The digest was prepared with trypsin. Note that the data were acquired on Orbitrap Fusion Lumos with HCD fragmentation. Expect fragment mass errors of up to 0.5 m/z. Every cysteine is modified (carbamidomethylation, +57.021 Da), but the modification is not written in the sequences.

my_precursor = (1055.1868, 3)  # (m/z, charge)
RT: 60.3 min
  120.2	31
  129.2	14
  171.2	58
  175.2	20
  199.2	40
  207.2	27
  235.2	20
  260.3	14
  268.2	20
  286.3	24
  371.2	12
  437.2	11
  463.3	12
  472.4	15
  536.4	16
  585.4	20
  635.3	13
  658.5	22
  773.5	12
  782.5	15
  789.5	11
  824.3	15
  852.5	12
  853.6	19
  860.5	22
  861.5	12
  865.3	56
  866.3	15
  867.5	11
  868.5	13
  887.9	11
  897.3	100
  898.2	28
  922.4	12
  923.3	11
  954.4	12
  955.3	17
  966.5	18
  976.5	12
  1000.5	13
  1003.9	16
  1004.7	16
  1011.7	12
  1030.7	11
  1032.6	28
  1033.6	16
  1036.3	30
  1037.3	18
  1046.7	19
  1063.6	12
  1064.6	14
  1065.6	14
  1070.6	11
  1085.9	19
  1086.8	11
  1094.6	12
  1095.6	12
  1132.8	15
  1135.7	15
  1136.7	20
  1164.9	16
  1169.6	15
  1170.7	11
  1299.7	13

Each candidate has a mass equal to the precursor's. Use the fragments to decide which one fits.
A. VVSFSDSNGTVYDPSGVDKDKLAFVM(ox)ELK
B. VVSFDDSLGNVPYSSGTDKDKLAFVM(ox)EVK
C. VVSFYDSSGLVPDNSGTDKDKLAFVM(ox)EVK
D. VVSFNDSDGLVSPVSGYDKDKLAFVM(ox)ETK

It's A: VVSFSDSNGTVYDPSGVDKDKLAFVM(ox)ELK. Matched b and y fragment ions: 16 for A, 3 for B, 2 for C and 4 for D.

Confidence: 0.99
Fragment matches: 120.2: immonium F, 129.2: y1-H2O, 171.2: a2, 199.2: b2, 260.3: y2, 268.2: b3-H2O, 286.3: b3, 536.4: y4, 635.3: y5 or b6, 782.5: y6, 853.6: y7, 897.3: y16++, 966.5: y8 or a10, 976.5: b10-H2O, 1036.3: y18++, 1085.9: y19++, 1094.6: y9, 1164.9: y21++